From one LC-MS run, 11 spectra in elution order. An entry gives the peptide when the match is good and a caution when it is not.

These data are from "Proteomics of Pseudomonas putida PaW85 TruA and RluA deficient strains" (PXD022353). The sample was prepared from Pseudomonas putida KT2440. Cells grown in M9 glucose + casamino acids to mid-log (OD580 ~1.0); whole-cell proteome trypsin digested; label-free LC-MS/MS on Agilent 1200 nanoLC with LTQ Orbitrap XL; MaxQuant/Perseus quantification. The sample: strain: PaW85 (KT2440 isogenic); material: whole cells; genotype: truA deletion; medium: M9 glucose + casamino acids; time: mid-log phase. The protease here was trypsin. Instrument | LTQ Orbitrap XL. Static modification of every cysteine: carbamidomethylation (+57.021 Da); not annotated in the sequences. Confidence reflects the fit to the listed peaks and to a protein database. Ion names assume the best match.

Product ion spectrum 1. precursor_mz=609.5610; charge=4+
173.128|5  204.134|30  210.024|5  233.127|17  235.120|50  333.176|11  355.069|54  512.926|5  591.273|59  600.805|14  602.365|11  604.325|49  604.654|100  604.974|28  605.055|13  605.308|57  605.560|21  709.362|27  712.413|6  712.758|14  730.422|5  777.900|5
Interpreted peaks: 235.12 = b2+; 602.37 = y5+; 605.06 = prec-H2O++++; 605.31 = prec-NH3++++; 605.56 = prec-NH3++++ M+1; 709.36 = y13++; 712.41 = y6-H2O+; 730.42 = y6+; 777.90 = y14++
Match: HPYVGDLVHTAFSGSHQDAIRK
Confidence in the match: 0.60

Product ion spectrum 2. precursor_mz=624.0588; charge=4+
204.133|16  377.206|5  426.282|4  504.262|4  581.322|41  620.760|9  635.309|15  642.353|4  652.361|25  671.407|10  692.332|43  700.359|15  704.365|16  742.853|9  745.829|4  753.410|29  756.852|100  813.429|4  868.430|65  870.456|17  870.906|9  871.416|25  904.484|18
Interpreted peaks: 377.21 = y6++; 426.28 = b4+; 504.26 = b9++; 581.32 = y4+; 635.31 = b11++; 652.36 = y5+; 692.33 = b12++; 700.36 = b6+; 753.41 = y6+; 756.85 = b13++; 813.43 = b7+; 868.43 = y7+; 870.46 = b8+; 870.91 = b15++
Match: RAVVCNIGHFDNEIDTAFMRK
Confidence in the match: 0.99
Modifications: only the fixed ones
Theoretical neutral mass: 2492.2053 Da
Precursor error: +0.3 ppm
Explained intensity: 77%
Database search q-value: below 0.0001

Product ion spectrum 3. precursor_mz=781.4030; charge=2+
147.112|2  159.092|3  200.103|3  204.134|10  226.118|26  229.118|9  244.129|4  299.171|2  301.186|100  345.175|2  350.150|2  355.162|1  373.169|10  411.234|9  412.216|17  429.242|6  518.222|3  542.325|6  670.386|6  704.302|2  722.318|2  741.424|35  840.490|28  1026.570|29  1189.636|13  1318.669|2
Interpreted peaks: 147.11 = y1+; 159.09 = imm(W); 200.10 = int AQ; 204.13 = y2+; 226.12 = b3-H2O+; 229.12 = int VE; 244.13 = b3+; 299.17 = int VAQ; 301.19 = y3+; 345.18 = a4+; 350.15 = int YW; 355.16 = b4-H2O+; 373.17 = b4+; 411.23 = y4-H2O+; 412.22 = y4-NH3+; 429.24 = y4+; 518.22 = b5-H2O+; 542.33 = y5+; 670.39 = y6+; 704.30 = b6-H2O+; 722.32 = b6+; 741.42 = y7+; 840.49 = y8+; 1026.57 = y9+; 1189.64 = y10+; 1318.67 = y11+
Match: GSVEYWVAQIQPGK
Confidence in the match: 0.99
Modifications: none
Theoretical neutral mass: 1560.7936 Da
Precursor error: -1.4 ppm
Explained intensity: 100%
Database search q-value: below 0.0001

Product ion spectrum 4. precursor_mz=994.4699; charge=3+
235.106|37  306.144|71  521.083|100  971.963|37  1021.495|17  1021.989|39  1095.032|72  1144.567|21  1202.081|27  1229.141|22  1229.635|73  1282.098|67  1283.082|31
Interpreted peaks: 235.11 = b2+; 306.14 = b3+; 971.96 = y19++; 1021.50 = y20++; 1021.99 = y20++ M+1; 1095.03 = y21++; 1144.57 = y22++; 1202.08 = y23++; 1282.10 = y24++
Match: YAALCDVFVMDAFGTAHRAEGSTHGVAK
Confidence in the match: 0.90
Modifications: only the fixed ones
Theoretical neutral mass: 2980.3960 Da
Precursor error: -2.7 ppm
Explained intensity: 63%
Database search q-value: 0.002

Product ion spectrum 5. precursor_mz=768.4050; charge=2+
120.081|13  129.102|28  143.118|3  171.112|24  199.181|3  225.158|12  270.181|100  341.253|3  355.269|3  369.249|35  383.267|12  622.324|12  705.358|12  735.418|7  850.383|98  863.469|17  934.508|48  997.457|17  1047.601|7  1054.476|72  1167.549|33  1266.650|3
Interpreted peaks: 120.08 = imm(F); 129.10 = y1-H2O+; 143.12 = a2+; 171.11 = b2+; 270.18 = b3+; 341.25 = a4+; 369.25 = b4+; 850.38 = y7+; 997.46 = y8+; 1054.48 = y9+; 1167.55 = y10+
Match: GLVVLGFPCNQFGK
Confidence in the match: 0.90
Modifications: only the fixed ones
Theoretical neutral mass: 1534.7966 Da
Precursor error: -0.8 ppm
Explained intensity: 76%
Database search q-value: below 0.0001

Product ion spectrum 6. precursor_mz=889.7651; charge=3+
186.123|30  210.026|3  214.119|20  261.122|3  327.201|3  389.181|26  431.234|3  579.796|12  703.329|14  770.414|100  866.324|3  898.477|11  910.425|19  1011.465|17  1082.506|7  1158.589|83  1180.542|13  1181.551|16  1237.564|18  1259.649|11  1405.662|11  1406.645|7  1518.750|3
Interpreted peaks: 186.12 = a2+; 214.12 = b2+; 261.12 = int PY; 327.20 = b3+; 389.18 = int PYQ; 431.23 = y4+; 579.80 = y10++; 703.33 = y12-NH3++; 770.41 = y7+; 898.48 = y8+; 910.43 = b8+; 1158.59 = y10+; 1259.65 = y11+; 1405.66 = y12-NH3+
Match: NVLENPGWYTAYTPYQPEIAQGR
Confidence in the match: 0.90
Modifications: none
Theoretical neutral mass: 2666.2765 Da
Precursor error: -1.1 ppm
Explained intensity: 80%
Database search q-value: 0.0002

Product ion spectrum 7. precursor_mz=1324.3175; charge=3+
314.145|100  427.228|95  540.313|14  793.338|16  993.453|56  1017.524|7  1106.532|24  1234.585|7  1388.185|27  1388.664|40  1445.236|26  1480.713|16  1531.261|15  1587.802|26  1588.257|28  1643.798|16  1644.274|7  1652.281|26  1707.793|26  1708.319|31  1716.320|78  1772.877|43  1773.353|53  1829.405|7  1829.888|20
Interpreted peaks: 314.15 = b3+; 427.23 = b4+; 540.31 = b5+; 793.34 = y6+; 993.45 = y8+; 1106.53 = y9+; 1234.59 = y10+; 1388.19 = y24++; 1707.79 = y30-NH3++; 1716.32 = y30++; 1772.88 = y31++; 1829.41 = y32++
Match: NAQLIEQNTALGQELAQAKEENETLQLSLMEQEEK
Confidence in the match: 0.90
Modifications: none
Theoretical neutral mass: 3969.9477 Da
Precursor error: -4.3 ppm
Explained intensity: 61%
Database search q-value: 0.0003

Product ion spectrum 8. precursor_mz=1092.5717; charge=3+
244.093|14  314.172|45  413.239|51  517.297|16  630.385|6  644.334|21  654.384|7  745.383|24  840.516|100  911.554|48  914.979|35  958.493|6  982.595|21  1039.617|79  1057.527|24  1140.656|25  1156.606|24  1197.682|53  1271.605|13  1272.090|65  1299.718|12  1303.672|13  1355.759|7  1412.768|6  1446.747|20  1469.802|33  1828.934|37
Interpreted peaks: 314.17 = b3+; 413.24 = b4+; 517.30 = y5+; 630.39 = y6+; 654.38 = b6+; 840.52 = y8+; 911.55 = y9+; 982.60 = y10+; 1039.62 = y11+; 1057.53 = b10+; 1140.66 = y12+; 1156.61 = b11+; 1197.68 = y13+; 1303.67 = b12+; 1355.76 = y15+; 1412.77 = y16+; 1469.80 = y17+
Match: IAEVLQGTNMVFITTGMGGGTGTGAAPIIAEVAK
Confidence in the match: 0.99
Modifications: none
Theoretical neutral mass: 3274.6941 Da
Precursor error: -0.3 ppm
Explained intensity: 69%
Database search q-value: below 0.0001
Likely co-fragmented peptide: DAGLPEGVFEVLNVTPDGVTR, 2+, precursor 1093.06. Ions: 244.09 = b3+; 644.33 = y6+; 745.38 = y7+; 958.49 = y9+; 1828.93 = y17+

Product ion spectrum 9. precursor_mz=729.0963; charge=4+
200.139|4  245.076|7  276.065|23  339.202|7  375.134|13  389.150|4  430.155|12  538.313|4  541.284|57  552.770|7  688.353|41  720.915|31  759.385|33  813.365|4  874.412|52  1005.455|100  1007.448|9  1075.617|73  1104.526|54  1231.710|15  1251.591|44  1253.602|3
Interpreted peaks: 245.08 = int DE; 276.07 = int CD; 375.13 = int CDV; 389.15 = int LCD; 430.16 = b4+; 541.28 = y5+; 552.77 = b10++; 688.35 = y6+; 759.39 = y7+; 813.37 = y14++; 874.41 = y8+; 1005.46 = y9+; 1104.53 = b10+; 1251.59 = y11+
Match: NADELAQKYAALCDVFVMDAFGTAHR
Confidence in the match: 0.90
Modifications: only the fixed ones
Theoretical neutral mass: 2912.3585 Da
Precursor error: -0.8 ppm
Explained intensity: 76%
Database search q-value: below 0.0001

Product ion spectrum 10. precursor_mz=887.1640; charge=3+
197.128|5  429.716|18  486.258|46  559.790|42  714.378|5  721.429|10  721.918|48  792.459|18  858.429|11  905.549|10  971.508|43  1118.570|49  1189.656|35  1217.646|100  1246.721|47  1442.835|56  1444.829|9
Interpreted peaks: 197.13 = int VP; 429.72 = b8++; 486.26 = b9++; 559.79 = b10++; 721.43 = y7+; 721.92 = y16++; 792.46 = y8+; 858.43 = b8+; 905.55 = y9+; 971.51 = b9+; 1118.57 = b10+; 1189.66 = a11+; 1217.65 = b11+; 1246.72 = y14+; 1442.84 = y16+
Match: [Gln->pyro-Glu]-QHPGRLDAIFVPVGGGGLIAGIAAYVK
Confidence in the match: 0.90
Modifications: cyclisation to pyroglutamate on the N-terminus
Theoretical neutral mass: 2658.4646 Da
Precursor error: +2.1 ppm
Explained intensity: 97%
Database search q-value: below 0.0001

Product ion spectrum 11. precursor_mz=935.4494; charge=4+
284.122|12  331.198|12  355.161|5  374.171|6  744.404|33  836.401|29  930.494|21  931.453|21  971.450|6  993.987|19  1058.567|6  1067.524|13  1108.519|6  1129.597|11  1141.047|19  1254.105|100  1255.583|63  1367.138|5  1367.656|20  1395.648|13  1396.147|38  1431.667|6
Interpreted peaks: 284.12 = int GPE; 355.16 = int AGPE; 374.17 = int PEF; 836.40 = y21+++; 931.45 = b10-H2O+; 971.45 = y9+; 993.99 = y17++; 1067.52 = y18++; 1108.52 = y10+; 1141.05 = y19++; 1254.11 = y21++; 1255.58 = y11+; 1367.14 = y23++; 1395.65 = y24++; 1396.15 = y24++ M+1
Match: STGIGDTVFAGPEPEFFIFDEVKFHSDISGSMFK
Confidence in the match: 0.90
Modifications: none
Theoretical neutral mass: 3737.7600 Da
Precursor error: +2.3 ppm
Explained intensity: 77%
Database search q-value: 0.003